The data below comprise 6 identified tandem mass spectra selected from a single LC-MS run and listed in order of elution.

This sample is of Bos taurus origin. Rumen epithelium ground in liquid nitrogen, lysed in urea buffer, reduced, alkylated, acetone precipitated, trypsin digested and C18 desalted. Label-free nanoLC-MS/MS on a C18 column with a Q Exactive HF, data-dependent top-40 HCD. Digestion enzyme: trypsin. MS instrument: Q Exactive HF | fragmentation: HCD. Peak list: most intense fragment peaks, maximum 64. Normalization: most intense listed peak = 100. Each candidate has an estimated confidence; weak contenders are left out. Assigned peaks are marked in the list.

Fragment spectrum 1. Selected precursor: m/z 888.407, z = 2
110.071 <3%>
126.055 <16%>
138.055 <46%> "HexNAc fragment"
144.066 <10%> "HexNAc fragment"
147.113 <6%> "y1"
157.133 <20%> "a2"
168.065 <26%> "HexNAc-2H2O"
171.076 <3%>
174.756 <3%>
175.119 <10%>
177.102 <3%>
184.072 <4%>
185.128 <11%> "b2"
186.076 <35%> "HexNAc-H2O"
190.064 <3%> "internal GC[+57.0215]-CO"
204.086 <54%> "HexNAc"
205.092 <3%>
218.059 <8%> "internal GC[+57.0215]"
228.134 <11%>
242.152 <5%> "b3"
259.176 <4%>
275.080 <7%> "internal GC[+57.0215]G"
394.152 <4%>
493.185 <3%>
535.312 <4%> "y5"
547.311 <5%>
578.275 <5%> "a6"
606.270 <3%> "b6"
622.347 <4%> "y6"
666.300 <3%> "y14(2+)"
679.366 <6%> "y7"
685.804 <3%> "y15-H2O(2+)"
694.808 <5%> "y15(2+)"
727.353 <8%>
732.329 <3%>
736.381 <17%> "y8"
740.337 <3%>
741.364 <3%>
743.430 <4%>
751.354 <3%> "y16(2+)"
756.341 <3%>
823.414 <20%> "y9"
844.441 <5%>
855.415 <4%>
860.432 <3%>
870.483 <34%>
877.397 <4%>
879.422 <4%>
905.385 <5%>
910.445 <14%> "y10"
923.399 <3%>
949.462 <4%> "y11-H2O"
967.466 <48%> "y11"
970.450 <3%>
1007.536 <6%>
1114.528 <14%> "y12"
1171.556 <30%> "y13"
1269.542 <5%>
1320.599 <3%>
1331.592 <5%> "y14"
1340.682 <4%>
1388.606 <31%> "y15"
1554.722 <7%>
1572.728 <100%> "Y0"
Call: AIGC[+57.0215]GFGSSGGSSSTIK with O-linked sugar of composition HexNAc1 (+203.079 Da) (unlocalised)
Certainty: 90%
Neutral mass: 1774.799 Da

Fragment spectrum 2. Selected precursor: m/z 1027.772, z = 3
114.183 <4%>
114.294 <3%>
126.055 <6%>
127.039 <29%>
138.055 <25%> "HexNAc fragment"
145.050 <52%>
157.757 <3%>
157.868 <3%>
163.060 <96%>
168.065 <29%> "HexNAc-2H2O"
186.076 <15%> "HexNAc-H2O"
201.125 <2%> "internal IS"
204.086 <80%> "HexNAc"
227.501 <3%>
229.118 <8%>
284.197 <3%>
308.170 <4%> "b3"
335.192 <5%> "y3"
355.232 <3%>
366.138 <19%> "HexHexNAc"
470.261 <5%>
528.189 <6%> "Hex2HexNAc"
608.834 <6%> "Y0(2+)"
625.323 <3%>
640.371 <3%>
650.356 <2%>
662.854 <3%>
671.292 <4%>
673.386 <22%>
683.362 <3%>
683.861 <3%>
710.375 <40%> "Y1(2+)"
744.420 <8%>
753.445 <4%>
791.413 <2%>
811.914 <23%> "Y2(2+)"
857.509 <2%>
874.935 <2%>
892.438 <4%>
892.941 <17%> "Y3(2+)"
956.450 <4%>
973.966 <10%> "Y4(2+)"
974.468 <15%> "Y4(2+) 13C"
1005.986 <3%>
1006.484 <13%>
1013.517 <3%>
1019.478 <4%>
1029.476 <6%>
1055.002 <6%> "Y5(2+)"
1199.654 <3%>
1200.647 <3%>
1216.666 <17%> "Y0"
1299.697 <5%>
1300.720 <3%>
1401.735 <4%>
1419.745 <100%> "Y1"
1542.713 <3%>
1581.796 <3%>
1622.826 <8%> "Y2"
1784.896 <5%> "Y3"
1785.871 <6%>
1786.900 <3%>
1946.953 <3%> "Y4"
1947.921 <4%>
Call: LGHVN[+1864.6342]FTISTK
Certainty: 90%
Modifications: an N-glycan of composition HexNAc2Hex9 on N5 | Calculated monoisotopic mass: 3080.2953 Da | Intensity explained: 55% | Source protein: Alpha-2-macroglobulin like 1 (A2ML1, F1MB32) | Neutral mass: 3080.294 Da | Order not fixed by the main ion series: L1-H3, V4-I8, S9-K11

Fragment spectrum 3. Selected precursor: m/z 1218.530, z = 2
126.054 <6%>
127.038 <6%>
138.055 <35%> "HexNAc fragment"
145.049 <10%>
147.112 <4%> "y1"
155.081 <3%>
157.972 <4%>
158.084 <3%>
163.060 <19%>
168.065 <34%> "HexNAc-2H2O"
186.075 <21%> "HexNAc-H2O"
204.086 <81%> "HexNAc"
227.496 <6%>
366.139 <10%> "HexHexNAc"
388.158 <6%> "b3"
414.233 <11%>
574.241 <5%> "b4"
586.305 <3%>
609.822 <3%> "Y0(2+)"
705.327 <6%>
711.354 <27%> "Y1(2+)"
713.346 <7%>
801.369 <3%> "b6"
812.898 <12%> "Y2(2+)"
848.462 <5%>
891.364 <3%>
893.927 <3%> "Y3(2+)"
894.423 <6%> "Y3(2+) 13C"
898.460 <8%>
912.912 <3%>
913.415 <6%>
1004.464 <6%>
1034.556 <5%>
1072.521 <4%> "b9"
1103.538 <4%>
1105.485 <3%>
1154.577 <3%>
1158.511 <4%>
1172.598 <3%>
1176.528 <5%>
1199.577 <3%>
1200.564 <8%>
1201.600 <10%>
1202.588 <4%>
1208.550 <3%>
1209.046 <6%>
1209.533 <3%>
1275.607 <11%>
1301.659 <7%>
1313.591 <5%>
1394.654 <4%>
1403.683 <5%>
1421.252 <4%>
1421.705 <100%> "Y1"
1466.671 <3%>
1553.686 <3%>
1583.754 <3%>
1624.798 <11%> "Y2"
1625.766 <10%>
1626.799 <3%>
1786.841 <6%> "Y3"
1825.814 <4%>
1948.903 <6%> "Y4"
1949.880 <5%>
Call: SYHWN[+1216.4229]ITAVK selected as M+1
Certainty: 90%
Modifications: an N-glycan of composition HexNAc2Hex5 on N5 | Calculated monoisotopic mass: 2434.0422 Da | Intensity explained: 60% | Source protein: Alpha-2-macroglobulin like 1 (A2ML1, F1MB32) | Neutral mass: 2435.045 Da (M+1 peak) | Order not fixed by the main ion series: S1-H3, N5-I6, T7-V9

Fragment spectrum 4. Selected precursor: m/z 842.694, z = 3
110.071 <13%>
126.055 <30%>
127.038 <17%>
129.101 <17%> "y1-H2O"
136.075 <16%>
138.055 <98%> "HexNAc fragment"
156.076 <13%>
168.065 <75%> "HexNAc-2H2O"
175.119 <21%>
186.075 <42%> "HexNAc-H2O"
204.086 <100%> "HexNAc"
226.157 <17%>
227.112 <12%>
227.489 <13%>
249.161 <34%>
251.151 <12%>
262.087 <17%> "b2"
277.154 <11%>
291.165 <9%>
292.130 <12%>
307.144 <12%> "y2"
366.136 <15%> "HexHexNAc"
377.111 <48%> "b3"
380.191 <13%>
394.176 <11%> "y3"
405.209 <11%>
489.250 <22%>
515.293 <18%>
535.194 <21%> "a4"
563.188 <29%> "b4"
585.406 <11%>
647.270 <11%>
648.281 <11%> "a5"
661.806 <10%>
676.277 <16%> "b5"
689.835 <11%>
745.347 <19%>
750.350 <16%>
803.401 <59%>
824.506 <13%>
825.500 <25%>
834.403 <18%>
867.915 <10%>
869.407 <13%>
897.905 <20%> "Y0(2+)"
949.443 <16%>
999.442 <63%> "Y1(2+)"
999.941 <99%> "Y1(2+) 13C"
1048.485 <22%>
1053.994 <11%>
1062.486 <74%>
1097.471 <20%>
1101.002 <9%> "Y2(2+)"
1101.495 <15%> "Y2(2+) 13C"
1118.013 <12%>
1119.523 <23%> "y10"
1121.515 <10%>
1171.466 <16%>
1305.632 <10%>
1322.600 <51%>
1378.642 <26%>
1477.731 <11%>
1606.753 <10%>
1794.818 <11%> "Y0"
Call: TC[+57.0215]DWLPKPN[+730.2644]MSASC[+57.0215]K selected as M+1
Certainty: 90%
Modifications: carbamidomethylation on C2, an N-glycan of composition HexNAc2Hex2 on N9 and carbamidomethylation on C14 | Calculated monoisotopic mass: 2524.0543 Da | Intensity explained: 49% | Source protein: Prosaposin (PSAP, P26779) | Neutral mass: 2525.060 Da (M+1 peak) | Order not fixed by the main ion series: T1-C2, P6-A12, C14-K15

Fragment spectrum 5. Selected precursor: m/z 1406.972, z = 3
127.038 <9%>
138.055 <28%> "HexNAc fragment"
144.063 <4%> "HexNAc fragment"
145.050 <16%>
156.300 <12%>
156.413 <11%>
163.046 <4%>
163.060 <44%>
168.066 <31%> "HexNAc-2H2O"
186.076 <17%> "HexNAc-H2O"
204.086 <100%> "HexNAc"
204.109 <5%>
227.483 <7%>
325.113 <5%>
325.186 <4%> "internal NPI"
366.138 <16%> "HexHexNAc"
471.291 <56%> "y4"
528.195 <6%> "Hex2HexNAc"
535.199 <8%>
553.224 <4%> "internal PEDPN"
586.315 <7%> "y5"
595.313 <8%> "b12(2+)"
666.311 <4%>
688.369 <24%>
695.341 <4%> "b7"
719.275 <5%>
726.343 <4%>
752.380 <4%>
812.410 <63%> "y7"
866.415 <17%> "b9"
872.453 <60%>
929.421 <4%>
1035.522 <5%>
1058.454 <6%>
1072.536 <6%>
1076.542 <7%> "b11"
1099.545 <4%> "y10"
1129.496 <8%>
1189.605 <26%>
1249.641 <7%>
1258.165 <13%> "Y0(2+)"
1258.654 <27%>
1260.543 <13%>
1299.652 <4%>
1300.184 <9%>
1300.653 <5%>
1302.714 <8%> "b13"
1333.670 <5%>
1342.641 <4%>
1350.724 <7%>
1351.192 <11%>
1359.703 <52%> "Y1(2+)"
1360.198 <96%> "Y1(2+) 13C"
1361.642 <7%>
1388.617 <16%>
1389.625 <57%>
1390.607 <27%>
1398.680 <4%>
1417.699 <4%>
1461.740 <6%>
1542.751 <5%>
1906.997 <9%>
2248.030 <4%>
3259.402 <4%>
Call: GNVVTSHGNPILLN[+1702.5813]SSIPEDPNIK selected as M+1
Certainty: 90%
Modifications: an N-glycan of composition HexNAc2Hex8 on N14 | Calculated monoisotopic mass: 4216.8892 Da | Intensity explained: 51% | Source protein: 5'-nucleotidase (NT5E, Q05927) | Neutral mass: 4217.894 Da (M+1 peak) | Order not fixed by the main ion series: G1-H7, G8-N9, P10-I11, S15-I17, P18-E19, P21-K24

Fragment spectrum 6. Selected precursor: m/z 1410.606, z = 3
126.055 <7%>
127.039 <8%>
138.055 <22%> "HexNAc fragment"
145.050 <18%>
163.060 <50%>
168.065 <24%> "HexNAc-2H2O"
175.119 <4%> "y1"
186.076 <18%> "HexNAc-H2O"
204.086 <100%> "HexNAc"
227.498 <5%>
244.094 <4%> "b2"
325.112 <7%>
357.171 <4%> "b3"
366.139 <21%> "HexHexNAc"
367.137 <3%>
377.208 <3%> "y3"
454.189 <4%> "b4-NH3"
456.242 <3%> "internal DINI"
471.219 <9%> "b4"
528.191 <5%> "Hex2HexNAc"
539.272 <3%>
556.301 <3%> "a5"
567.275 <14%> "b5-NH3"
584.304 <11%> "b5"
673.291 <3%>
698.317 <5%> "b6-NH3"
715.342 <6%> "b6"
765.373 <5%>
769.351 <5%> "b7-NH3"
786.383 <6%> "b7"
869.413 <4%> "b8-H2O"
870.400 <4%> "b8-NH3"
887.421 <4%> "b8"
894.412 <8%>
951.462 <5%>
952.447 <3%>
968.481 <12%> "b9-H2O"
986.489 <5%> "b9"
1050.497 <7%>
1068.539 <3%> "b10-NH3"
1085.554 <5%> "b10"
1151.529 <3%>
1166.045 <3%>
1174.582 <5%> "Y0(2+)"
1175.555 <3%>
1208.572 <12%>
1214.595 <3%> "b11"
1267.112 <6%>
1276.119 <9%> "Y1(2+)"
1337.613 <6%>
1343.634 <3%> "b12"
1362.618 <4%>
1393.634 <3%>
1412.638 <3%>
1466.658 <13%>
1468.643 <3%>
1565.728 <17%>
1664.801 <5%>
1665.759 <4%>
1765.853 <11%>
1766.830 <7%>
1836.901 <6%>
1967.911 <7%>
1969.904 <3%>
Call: QDINIMATVVEEGTGVEANTTR with an N-glycan of about 1882 Da, composition not settled
Certainty: 90%
Neutral mass: 4228.796 Da